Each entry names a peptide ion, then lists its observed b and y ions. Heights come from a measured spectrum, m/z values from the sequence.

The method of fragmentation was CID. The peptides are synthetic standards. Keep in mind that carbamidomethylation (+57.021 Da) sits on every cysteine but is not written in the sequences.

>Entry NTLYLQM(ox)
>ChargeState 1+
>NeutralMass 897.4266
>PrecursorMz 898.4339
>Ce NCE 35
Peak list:
- 294.112 300 = y2
- 329.182 110 = b3
- 407.196 679 = y3
- 492.245 350 = b4
- 570.259 999 = y4
- 605.329 509 = b5
- 683.343 440 = y5
- 733.388 959 = b6
- 784.391 160 = y6

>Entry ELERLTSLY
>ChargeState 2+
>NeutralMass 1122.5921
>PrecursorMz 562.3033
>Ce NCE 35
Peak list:
- 182.081 588 = y1
- 243.134 55 = b2
- 295.165 366 = y2
- 372.177 22 = b3
- 382.197 444 = y3
- 415.224 100 = b7 2+
- 441.240 22 = y7 2+
- 471.766 666 = b8 2+
- 483.245 233 = y4
- 497.782 22 = y8 2+
- 528.278 55 = b4
- 596.329 44 = y5
- 641.362 189 = b5
- 742.409 621 = b6
- 752.430 100 = y6
- 829.441 344 = b7
- 881.473 155 = y7
- 942.525 999 = b8

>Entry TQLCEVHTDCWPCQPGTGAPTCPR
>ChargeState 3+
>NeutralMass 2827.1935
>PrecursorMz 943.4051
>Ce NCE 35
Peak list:
- 432.202 20 = y3
- 503.228 10 = b4
- 507.245 180 = y10 2+
- 533.250 20 = y4
- 571.275 30 = y11 2+
- 630.303 490 = y5
- 632.271 40 = b5
- 699.816 979 = y13 2+
- 701.340 190 = y6
- 715.795 70 = b11 2+
- 731.339 20 = b6
- 758.361 270 = y7
- 764.321 50 = b12 2+
- 792.856 130 = y14 2+
- 844.337 80 = b13 2+
- 859.409 70 = y8
- 868.398 40 = b7
- 872.871 40 = y15 2+
- 908.366 849 = b14 2+
- 916.431 70 = y9
- 956.892 10 = b15 2+
- 969.446 10 = b8
- 980.909 20 = y17 2+
- 985.403 40 = b16 2+
- 1013.483 999 = y10
- 1035.927 210 = b17 2+
- 1049.438 60 = y18 2+
- 1064.438 80 = b18 2+
- 1084.473 40 = b9
- 1098.972 50 = y19 2+
- 1099.956 460 = b19 2+
- 1141.542 70 = y11
- 1163.494 40 = y20 2+
- 1199.006 20 = b21 2+
- 1243.509 90 = y21 2+
- 1244.503 110 = b10
- 1279.022 120 = b22 2+
- 1300.051 220 = y22 2+
- 1301.573 100 = y12
- 1398.625 140 = y13
- 1430.583 599 = b11
- 1687.666 20 = b13
- 1815.725 100 = b14

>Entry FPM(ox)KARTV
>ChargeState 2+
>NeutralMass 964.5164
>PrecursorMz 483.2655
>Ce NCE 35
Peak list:
- 219.134 10 = y2
- 245.128 90 = b2
- 361.205 420 = y6 2+
- 374.202 80 = b6 2+
- 375.235 80 = y3
- 392.164 30 = b3
- 409.731 999 = y7 2+
- 424.726 70 = b7 2+
- 446.272 220 = y4
- 520.259 50 = b4
- 574.367 220 = y5
- 591.296 10 = b5
- 721.403 180 = y6
- 747.397 10 = b6
- 818.455 20 = y7

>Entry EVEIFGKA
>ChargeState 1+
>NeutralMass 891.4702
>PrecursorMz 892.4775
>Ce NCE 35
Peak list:
- 275.171 60 = y3
- 358.161 689 = b3
- 422.240 999 = y4
- 471.245 849 = b4
- 535.324 779 = y5
- 618.313 619 = b5
- 664.366 330 = y6
- 675.335 779 = b6
- 763.435 500 = y7
- 803.430 919 = b7

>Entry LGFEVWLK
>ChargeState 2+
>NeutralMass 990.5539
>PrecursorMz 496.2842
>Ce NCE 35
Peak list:
- 147.113 120 = y1
- 171.113 260 = b2
- 260.197 160 = y2
- 318.181 180 = b3
- 411.231 889 = y6 2+
- 446.276 390 = y3
- 447.224 300 = b4
- 545.345 490 = y4
- 546.292 250 = b5
- 674.387 669 = y5
- 732.372 180 = b6
- 821.456 999 = y6
- 845.456 410 = b7
- 878.477 849 = y7

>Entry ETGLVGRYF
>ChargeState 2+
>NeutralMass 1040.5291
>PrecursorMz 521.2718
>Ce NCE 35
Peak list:
- 166.086 253 = y1
- 231.098 14 = b2
- 288.119 28 = b3
- 321.174 14 = y5 2+
- 329.150 70 = y2
- 377.716 28 = y6 2+
- 401.203 84 = b4
- 406.227 42 = y7 2+
- 438.732 380 = b8 2+
- 456.751 56 = y8 2+
- 485.251 84 = y3
- 500.271 253 = b5
- 542.272 999 = y4
- 641.341 436 = y5
- 713.394 42 = b7
- 754.425 28 = y6
- 811.446 70 = y7
- 876.457 310 = b8

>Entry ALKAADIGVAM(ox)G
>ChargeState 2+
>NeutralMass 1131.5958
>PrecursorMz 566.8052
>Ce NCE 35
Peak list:
- 185.128 10 = b2
- 223.075 220 = y2
- 294.112 400 = y3
- 313.223 50 = b3
- 384.261 60 = b4
- 393.180 90 = y4
- 420.253 40 = b9 2+
- 450.202 759 = y5
- 455.298 390 = b5
- 474.745 70 = y10 2+
- 529.289 729 = b11 2+
- 531.287 50 = y11 2+
- 678.313 330 = y7
- 683.409 999 = b7
- 740.430 80 = b8
- 749.350 50 = y8
- 820.387 230 = y9
- 839.499 679 = b9
- 910.536 460 = b10
- 948.482 110 = y10

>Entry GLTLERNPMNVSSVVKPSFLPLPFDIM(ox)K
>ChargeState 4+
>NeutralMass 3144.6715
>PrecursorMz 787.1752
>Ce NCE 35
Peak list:
- 383.694 130 = y6 2+
- 407.232 10 = y3
- 488.762 310 = y8 2+
- 506.766 30 = b9 2+
- 514.287 10 = b5
- 522.259 20 = y4
- 545.304 40 = y9 2+
- 563.787 50 = b10 2+
- 583.000 20 = y15 3+
- 608.333 10 = b17 3+
- 612.011 20 = y16 3+
- 613.322 170 = b11 2+
- 618.839 20 = y10 2+
- 637.344 20 = b18 3+
- 641.022 10 = y17 3+
- 656.838 60 = b12 2+
- 662.354 20 = y11 2+
- 669.328 30 = y5
- 670.388 50 = b6
- 674.044 40 = y18 3+
- 686.366 90 = b19 3+
- 700.354 50 = b13 2+
- 710.881 40 = y12 2+
- 712.059 80 = y19 3+
- 724.061 260 = b20 3+
- 749.888 60 = b14 2+
- 755.739 70 = y20 3+
- 756.412 210 = b21 3+
- 766.380 829 = y6
- 774.928 80 = y13 2+
- 799.422 80 = b15 2+
- 824.463 40 = y14 2+
- 826.104 30 = y22 3+
- 863.469 30 = b16 2+
- 873.997 40 = y15 2+
- 875.480 10 = b24 3+
- 878.138 30 = y23 3+
- 879.464 60 = y7
- 881.484 40 = b8
- 911.996 70 = b17 2+
- 913.823 40 = b25 3+
- 917.513 110 = y16 2+
- 921.152 70 = y24 3+
- 951.517 30 = b26 3+
- 955.512 60 = b18 2+
- 958.847 50 = y25 3+
- 961.029 210 = y17 2+
- 976.517 310 = y8
- 992.529 30 = y26 3+
- 1000.529 60 = b27 3+
- 1010.563 80 = y18 2+
- 1012.524 60 = b9
- 1029.046 500 = b19 2+
- 1030.224 260 = y27 3+
- 1067.584 110 = y19 2+
- 1085.588 999 = b20 2+
- 1089.601 20 = y9
- 1126.567 20 = b10
- 1133.105 30 = y20 2+
- 1190.656 140 = b22 2+
- 1225.636 40 = b11
- 1597.837 30 = b15

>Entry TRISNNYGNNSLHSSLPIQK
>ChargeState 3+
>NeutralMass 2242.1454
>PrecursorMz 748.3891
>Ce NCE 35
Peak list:
- 258.156 144 = b2
- 275.171 103 = y2
- 343.683 21 = b6 2+
- 371.240 21 = b3
- 388.255 31 = y3
- 425.214 10 = b7 2+
- 453.725 41 = b8 2+
- 455.261 247 = y8 2+
- 458.272 41 = b4
- 485.308 628 = y4
- 510.746 21 = b9 2+
- 511.803 82 = y9 2+
- 555.319 62 = y10 2+
- 567.768 51 = b10 2+
- 572.315 72 = b5
- 598.392 113 = y5
- 611.284 155 = b11 2+
- 612.341 82 = y11 2+
- 667.826 93 = b12 2+
- 669.362 41 = y12 2+
- 685.424 422 = y6
- 686.358 258 = b6
- 697.873 72 = y13 2+
- 736.355 937 = b13 2+
- 772.456 608 = y7
- 779.405 144 = y14 2+
- 823.388 278 = b15 2+
- 836.426 41 = y15 2+
- 849.421 144 = b7
- 879.930 999 = b16 2+
- 893.448 51 = y16 2+
- 906.443 103 = b8
- 909.515 608 = y8
- 928.456 227 = b17 2+
- 936.964 72 = y17 2+
- 984.998 773 = b18 2+
- 993.506 103 = y18 2+
- 1020.486 103 = b9
- 1022.599 113 = y9
- 1049.027 855 = b19 2+
- 1109.631 62 = y10
- 1134.529 41 = b10
- 1221.561 134 = b11
- 1223.674 31 = y11
- 1334.645 299 = b12
- 1337.717 31 = y12
- 1394.739 21 = y13
- 1471.704 21 = b13
- 1758.852 21 = b16

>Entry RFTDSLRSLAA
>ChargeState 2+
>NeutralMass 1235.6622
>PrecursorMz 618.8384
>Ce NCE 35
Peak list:
- 259.158 40 = y5 2+
- 274.176 10 = y3
- 304.177 20 = b2
- 361.208 10 = y4
- 405.224 20 = b3
- 416.730 10 = y8 2+
- 438.738 150 = b7 2+
- 467.254 10 = y9 2+
- 482.254 60 = b8 2+
- 517.309 40 = y5
- 520.251 819 = b4
- 538.796 80 = b9 2+
- 574.315 270 = b10 2+
- 607.283 30 = b5
- 630.393 20 = y6
- 717.425 999 = y7
- 720.367 70 = b6
- 832.452 50 = y8
- 933.500 70 = y9
- 1080.568 110 = y10

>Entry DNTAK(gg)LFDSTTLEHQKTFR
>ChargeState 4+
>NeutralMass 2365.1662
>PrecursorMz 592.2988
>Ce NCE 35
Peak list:
- 212.121 20 = y3 2+
- 230.077 100 = b2
- 322.187 10 = y2
- 331.125 70 = b3
- 340.198 30 = y5 2+
- 379.196 20 = b6 2+
- 387.212 50 = y9 3+
- 402.162 30 = b4
- 408.727 70 = y6 2+
- 420.895 50 = y10 3+
- 423.235 30 = y3
- 449.905 120 = y11 3+
- 452.730 60 = b7 2+
- 473.249 80 = y7 2+
- 488.248 150 = y12 3+
- 510.243 50 = b8 2+
- 529.791 180 = y8 2+
- 537.271 350 = y13 3+
- 551.330 40 = y4
- 553.759 70 = b9 2+
- 574.965 310 = y14 3+
- 580.315 549 = y9 2+
- 604.283 20 = b10 2+
- 605.955 20 = b15 3+
- 630.838 270 = y10 2+
- 644.300 100 = b5
- 648.653 70 = b16 3+
- 655.678 450 = y15 3+
- 674.354 559 = y11 2+
- 679.389 729 = y5
- 682.336 30 = b17 3+
- 713.039 999 = y17 3+
- 731.359 20 = b18 3+
- 731.868 639 = y12 2+
- 751.054 40 = y18 3+
- 757.384 120 = b6
- 775.870 20 = b13 2+
- 805.402 240 = y13 2+
- 816.448 20 = y6
- 844.400 30 = b14 2+
- 861.944 80 = y14 2+
- 904.452 30 = b7
- 983.013 10 = y15 2+
- 1019.479 20 = b8